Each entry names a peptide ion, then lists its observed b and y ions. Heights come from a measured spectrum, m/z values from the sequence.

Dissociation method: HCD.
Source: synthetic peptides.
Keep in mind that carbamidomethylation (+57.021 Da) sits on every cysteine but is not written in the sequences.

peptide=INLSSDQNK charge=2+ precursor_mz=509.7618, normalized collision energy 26
(147.113, 5) y1; (228.134, 87) b2; (261.156, 5) y2; (341.218, 14) b3
(389.214, 5) y3; (396.198, 4) y7^2; (428.250, 3) b4; (453.220, 7) y8^2
(504.241, 6) y4; (591.273, 45) y5; (678.305, 94) y6; (791.389, 100) y7
(905.432, 64) y8

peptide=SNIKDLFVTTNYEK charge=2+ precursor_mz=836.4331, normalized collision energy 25
(147.113, 17) y1; (202.082, 77) b2; (276.155, 15) y2; (315.166, 39) b3
(439.219, 12) y3; (443.261, 9) b4; (553.262, 13) y4; (558.288, 34) b5
(617.327, 3) b11^2; (654.309, 18) y5; (671.372, 42) b6; (679.354, 51) y11^2
(698.859, 6) b12^2; (735.896, 37) y12^2; (755.357, 59) y6; (763.380, 2) b13^2
(792.917, 6) y13^2; (818.441, 25) b7; (854.425, 51) y7; (917.509, 35) b8
(1001.494, 69) y8; (1018.557, 9) b9; (1114.578, 31) y9; (1119.604, 3) b10
(1229.605, 100) y10; (1233.647, 7) b11; (1357.700, 43) y11; (1396.711, 6) b12
(1470.784, 6) y12; (1525.753, 7) b13

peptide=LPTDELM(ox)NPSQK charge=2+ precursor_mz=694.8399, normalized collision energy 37
(147.113, 16) y1; (211.144, 24) b2; (275.171, 13) y2; (312.192, 4) b3
(362.203, 16) y3; (427.219, 8) b4; (459.256, 100) y4; (539.248, 4) y9^2
(556.261, 27) b5; (573.299, 35) y5; (638.298, 18) y11^2; (669.345, 4) b6
(720.334, 21) y6; (816.381, 4) b7; (833.419, 16) y7; (930.424, 4) b8
(962.461, 13) y8; (1077.488, 22) y9; (1178.536, 25) y10; (1275.589, 4) y11

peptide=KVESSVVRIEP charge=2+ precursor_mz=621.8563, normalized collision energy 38
(116.071, 18) y1; (228.171, 12) b2; (357.213, 6) b3; (443.261, 4) b8^2
(514.298, 7) y4; (564.325, 7) b10^2; (613.367, 12) y5; (630.346, 3) b6
(712.435, 9) y6; (729.414, 3) b7; (799.467, 19) y7; (885.515, 1) b8
(886.499, 49) y8; (1015.542, 100) y9; (1114.610, 46) y10; (1127.642, 3) b10

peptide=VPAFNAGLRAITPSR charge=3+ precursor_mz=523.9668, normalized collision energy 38
(175.119, 12) y1; (197.128, 5) b2; (359.204, 5) y3; (460.251, 4) y4
(485.793, 6) y9^2; (521.312, 9) y10^2; (573.336, 2) y5; (578.333, 23) y11^2
(644.373, 6) y6; (651.867, 69) y12^2; (687.386, 100) y13^2; (735.912, 29) y14^2

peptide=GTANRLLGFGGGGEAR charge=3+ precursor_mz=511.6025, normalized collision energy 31
(159.076, 6) b2; (175.119, 6) y1; (245.124, 5) y5^2; (246.156, 18) y2
(273.635, 5) y6^2; (302.146, 3) y7^2; (307.174, 2) b6^2; (375.199, 4) y3
(375.680, 4) y8^2; (392.227, 1) b8^2; (432.220, 12) y4; (489.242, 24) y5
(500.258, 11) b5; (546.263, 40) y6; (595.325, 4) y12^2; (603.284, 100) y7
(613.342, 14) b6; (652.347, 15) y13^2; (679.844, 1) b15^2; (687.865, 50) y14^2
(726.426, 16) b7; (750.353, 9) y8; (783.447, 36) b8; (807.374, 33) y9
(920.458, 3) y10; (930.516, 8) b9; (987.537, 3) b10

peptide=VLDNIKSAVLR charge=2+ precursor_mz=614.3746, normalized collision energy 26
(508.298, 100) y9^2; (545.341, 33) y5; (564.840, 33) y10^2; (673.436, 67) y6